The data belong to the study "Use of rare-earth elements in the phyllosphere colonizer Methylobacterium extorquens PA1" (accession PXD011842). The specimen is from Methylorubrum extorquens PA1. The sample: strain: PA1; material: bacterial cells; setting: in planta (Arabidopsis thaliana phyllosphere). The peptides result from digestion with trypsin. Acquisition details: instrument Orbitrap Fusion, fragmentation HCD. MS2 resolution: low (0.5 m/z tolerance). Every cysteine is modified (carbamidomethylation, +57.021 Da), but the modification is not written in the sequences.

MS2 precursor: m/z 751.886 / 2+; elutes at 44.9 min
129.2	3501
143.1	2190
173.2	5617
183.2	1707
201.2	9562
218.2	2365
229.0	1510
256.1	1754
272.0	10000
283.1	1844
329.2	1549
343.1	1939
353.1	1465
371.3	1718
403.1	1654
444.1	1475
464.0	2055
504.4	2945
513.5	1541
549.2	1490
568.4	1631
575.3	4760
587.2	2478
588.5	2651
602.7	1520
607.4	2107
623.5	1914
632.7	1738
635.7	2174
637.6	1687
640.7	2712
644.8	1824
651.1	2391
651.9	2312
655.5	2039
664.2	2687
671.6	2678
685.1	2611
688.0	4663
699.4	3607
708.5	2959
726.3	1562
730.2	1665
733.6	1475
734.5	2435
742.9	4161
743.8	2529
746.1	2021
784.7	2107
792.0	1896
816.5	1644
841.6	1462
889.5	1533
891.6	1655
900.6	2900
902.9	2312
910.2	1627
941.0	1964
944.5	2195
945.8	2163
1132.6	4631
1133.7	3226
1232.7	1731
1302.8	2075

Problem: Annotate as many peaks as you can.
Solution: 129.2 = y1-H2O; 173.2 = a2; 183.2 = b2-H2O; 201.2 = b2; 218.2 = y2; 272.0 = b3; 353.1 = b4-H2O; 371.3 = b4; 504.4 = y5; 575.3 = y6; 742.9 = prec-H2O 2+; 816.5 = y8; 944.5 = y9; 1132.6 = y11; 1133.7 = y11 13C; 1302.8 = y13

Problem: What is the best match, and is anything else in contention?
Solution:
* TVAVGMQQIANGDAK	confident

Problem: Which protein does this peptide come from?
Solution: Beta-ketothiolase (KEC54_19050, A0AAX3WAP5), residues 97 to 111 (not unique: other genes encoding it, 1).

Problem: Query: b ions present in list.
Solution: b2, b3 and b4.

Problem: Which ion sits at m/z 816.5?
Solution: What appears at m/z 816.5 is y8, namely the last 8 residues (QIANGDAK), charge 1+.